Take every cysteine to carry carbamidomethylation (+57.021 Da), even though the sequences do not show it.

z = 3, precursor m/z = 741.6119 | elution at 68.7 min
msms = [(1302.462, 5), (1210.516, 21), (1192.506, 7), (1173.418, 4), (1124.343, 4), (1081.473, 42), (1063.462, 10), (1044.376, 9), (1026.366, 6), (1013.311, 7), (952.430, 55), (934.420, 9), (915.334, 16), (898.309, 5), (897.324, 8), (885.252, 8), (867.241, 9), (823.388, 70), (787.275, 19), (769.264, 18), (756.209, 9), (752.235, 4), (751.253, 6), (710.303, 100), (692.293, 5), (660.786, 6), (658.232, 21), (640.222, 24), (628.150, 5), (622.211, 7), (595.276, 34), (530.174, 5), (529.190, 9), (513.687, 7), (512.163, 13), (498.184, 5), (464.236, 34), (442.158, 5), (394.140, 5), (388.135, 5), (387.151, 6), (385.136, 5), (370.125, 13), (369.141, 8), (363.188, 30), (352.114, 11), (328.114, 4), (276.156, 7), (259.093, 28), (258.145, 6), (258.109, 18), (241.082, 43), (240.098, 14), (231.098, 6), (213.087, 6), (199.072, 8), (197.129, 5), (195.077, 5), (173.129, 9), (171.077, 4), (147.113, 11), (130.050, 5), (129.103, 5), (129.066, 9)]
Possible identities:
1. ES(ph)ESDQEQEEEIDMTSEK: tentative, 60%
2. ESES(ph)DQEQEEEIDMTSEK: tentative, 40%
The doubt is over which residue is modified.
Precursor neutral mass: 2221.814 Da
Fragment assignments, assuming the first:
- 129.103: y1-18
- 147.113: y1
- 199.072: b2-98
- 231.098: int. EE-28
- 240.098: int. QE-18
- 241.082: int. EE-18
- 258.109: int. QE
- 258.145: y2-18
- 259.093: int. EE
- 276.156: y2
- 328.114: b3-98
- 363.188: y3
- 369.141: int. EQE-18
- 370.125: int. EEE-18
- 387.151: int. EQE
- 388.135: int. EEE
- 464.236: y4
- 530.174: b5-98
- 595.276: y5
- 628.150: b5
- 658.232: b6-98
- 660.786: y11-18(2+)
- 692.293: y6-18
- 710.303: y6
- 756.209: b6
- 787.275: b7-98
- 823.388: y7
- 867.241: b7-18
- 885.252: b7
- 915.334: b8-98
- 934.420: y8-18
- 952.430: y8
- 1013.311: b8
- 1044.376: b9-98
- 1063.462: y9-18
- 1081.473: y9
- 1124.343: b9-18
- 1173.418: b10-98
- 1192.506: y10-18
- 1210.516: y10
- 1302.462: b11-98

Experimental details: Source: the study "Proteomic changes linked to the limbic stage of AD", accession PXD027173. The sample originates from Homo sapiens. Recorded for this sample: material: brain tissue, hippocampal formation; clinical group: Alzheimer's disease (Braak stage III-IV); extract: Fe(III)-IMAC phosphopeptide enrichment. Peptides were generated by digestion with trypsin. MS/MS on Q Exactive HF, fragmentation by HCD.